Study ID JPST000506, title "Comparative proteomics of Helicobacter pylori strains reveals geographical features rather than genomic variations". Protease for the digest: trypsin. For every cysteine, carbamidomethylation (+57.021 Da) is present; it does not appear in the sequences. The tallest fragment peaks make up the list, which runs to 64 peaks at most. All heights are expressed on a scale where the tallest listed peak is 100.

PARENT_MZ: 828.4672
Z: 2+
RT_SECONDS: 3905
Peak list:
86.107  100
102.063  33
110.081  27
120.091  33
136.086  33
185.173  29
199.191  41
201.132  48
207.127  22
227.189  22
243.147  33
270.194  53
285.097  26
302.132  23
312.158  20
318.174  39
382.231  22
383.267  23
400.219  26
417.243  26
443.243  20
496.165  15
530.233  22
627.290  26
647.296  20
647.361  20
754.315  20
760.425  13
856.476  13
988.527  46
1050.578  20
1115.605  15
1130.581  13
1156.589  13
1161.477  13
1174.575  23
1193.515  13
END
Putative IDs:
1. VGILVWDLITEVNGK, highly likely, 90%
Error: -5.8 ppm | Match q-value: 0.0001 | Protein match: HtrA (htrA, A0A5P6A7K8) | Organism: Helicobacter pylori | Neutral mass: 1654.920 Da | Residues the ladder does not order: V1-L4, V5-W6, D7-L8, I9-E11, N13-K15
Fragment ions: y3+ (318.17), b4+ (383.27), y4-NH3+ (400.22), y4+ (417.24), y7+ (760.43), y8-NH3+ (856.48), y9+ (988.53), y10-H2O+ (1156.59)